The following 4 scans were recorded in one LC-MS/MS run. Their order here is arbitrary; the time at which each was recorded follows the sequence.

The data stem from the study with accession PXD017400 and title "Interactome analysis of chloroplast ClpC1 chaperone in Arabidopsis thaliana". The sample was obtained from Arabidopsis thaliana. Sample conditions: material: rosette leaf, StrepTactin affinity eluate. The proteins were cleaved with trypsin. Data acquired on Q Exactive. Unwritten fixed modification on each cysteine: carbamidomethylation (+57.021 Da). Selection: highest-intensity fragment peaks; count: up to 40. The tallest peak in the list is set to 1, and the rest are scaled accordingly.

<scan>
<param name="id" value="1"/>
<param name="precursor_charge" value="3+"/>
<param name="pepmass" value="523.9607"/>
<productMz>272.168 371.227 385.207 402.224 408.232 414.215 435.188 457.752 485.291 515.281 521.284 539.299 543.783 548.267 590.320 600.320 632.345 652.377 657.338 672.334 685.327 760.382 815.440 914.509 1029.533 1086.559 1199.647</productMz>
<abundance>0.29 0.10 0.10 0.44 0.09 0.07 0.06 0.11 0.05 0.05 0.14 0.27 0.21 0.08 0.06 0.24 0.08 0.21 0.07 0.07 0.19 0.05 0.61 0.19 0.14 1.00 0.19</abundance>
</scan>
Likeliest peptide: SAIVIGDVYIHPSAK
How sure: secure, 99%
Other possibilities: none close
Annotation: 371.227: b4 | 385.207: y4-NH3 | 408.232: y7 2+ | 414.215: int. YIH | 435.188: int. GDVY | 457.752: y8 2+ | 515.281: y9 2+ | 521.284: y5-H2O | 539.299: y5 | 543.783: y10 2+ | 600.320: y11 2+ | 652.377: y6 | 815.440: y7 | 914.509: y8 | 1029.533: y9 | 1086.559: y10 | 1199.647: y11
tR = 29.8 min

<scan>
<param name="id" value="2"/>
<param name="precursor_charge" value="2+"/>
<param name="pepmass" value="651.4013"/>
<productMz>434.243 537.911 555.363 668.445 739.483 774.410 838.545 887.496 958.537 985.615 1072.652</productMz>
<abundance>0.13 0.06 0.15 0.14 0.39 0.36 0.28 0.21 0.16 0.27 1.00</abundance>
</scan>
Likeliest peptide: TKSFVALPVIAR
How sure: secure, 99%
Other possibilities: none close
Annotation: 555.363: y5 | 668.445: y6 | 739.483: y7 | 838.545: y8 | 985.615: y9 | 1072.652: y10
tR = 30.2 min

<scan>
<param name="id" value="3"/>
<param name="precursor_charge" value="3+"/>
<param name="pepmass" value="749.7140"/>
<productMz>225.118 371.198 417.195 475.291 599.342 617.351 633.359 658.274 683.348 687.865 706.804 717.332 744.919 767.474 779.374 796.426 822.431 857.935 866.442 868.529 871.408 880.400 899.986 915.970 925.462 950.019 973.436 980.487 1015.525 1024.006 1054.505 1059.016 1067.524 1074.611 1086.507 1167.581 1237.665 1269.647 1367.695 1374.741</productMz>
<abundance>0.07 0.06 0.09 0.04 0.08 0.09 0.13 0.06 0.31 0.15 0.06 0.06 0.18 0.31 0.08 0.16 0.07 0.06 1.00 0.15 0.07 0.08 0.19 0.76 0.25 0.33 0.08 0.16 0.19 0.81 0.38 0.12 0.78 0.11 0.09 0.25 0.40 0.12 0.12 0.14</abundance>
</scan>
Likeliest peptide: LSSEVGWNHYDTIKELEVK
How sure: secure, 99%
Other possibilities: none close
Annotation: 417.195: b4 | 599.342: y5-H2O | 617.351: y5 | 687.865: y11 2+ | 857.935: y14-NH3 2+ | 866.442: y14 2+ | 871.408: b15-H2O 2+ | 915.970: y15 2+ | 980.487: y16 2+ | 1024.006: y17 2+ | 1059.016: y18-NH3 2+ | 1067.524: y18 2+ | 1074.611: y9 | 1237.665: y10 | 1374.741: y11
Probable co-eluting peptide: MPTLEEYGTNLTK (2+, m/z 748.87): 633.359: y6 | 925.462: y8 | 1054.505: y9 | 1167.581: y10
tR = 31.6 min

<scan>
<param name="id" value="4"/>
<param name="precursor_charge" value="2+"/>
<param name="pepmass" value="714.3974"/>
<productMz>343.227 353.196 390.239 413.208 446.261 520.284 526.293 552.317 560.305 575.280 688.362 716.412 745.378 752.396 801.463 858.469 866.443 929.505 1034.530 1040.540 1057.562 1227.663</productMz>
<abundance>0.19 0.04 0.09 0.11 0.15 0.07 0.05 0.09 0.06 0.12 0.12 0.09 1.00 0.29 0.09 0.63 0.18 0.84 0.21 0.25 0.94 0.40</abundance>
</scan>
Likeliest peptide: SLGIQAIGLEGDVR
How sure: secure, 99%
Other possibilities: none close
Annotation: 520.284: y10-H2O 2+ | 552.317: b6-H2O | 575.280: y5 | 688.362: y6 | 745.378: y7 | 858.469: y8 | 929.505: y9 | 1040.540: y10-NH3 | 1057.562: y10 | 1227.663: y12
tR = 34.5 min